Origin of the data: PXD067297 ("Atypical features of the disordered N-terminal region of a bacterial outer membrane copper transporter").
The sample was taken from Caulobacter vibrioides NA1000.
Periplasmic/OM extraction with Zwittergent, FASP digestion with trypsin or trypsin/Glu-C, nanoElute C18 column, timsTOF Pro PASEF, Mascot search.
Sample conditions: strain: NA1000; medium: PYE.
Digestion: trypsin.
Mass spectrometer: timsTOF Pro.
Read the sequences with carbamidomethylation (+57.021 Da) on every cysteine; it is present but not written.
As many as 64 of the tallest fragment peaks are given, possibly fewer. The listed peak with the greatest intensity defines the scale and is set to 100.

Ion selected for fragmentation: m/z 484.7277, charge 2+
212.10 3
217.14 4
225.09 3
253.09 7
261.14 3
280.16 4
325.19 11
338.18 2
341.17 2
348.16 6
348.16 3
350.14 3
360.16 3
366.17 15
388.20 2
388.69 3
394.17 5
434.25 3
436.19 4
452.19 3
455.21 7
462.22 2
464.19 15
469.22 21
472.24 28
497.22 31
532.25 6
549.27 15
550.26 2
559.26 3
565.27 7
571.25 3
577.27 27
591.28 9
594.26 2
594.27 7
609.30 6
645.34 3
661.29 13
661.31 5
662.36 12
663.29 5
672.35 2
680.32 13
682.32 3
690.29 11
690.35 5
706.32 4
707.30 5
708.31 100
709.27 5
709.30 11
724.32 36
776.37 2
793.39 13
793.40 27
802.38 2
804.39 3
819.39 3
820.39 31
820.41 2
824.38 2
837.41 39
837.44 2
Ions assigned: 261.14: y2; 472.24: y4; 609.30: y5; 724.32: y6; 837.41: y7; 360.16: b3; 497.22: b4; 594.27: b5; 708.31: b6; 455.21: y4-NH3; 591.28: y5-H2O; 706.32: y6-H2O; 707.30: y6-NH3; 819.39: y7-H2O; 820.39: y7-NH3; 217.14: a2; 469.22: a4; 680.32: a6; 212.10: int PN; 253.09: int DH; 325.19: int PNI; 350.14: int DHP; 366.17: int LDH; 464.19: int DHPN
Suggested sequence: MLDHPNIE (prob. 0.99)
Modifications: none; Explained intensity: 63%; Cleavages seen: 6 of 7; From protein: UDP-galactopyranose mutase (CCNA_00465, A0A0H3C4Q9); Location: 208-215; Observed mass: 967.441 Da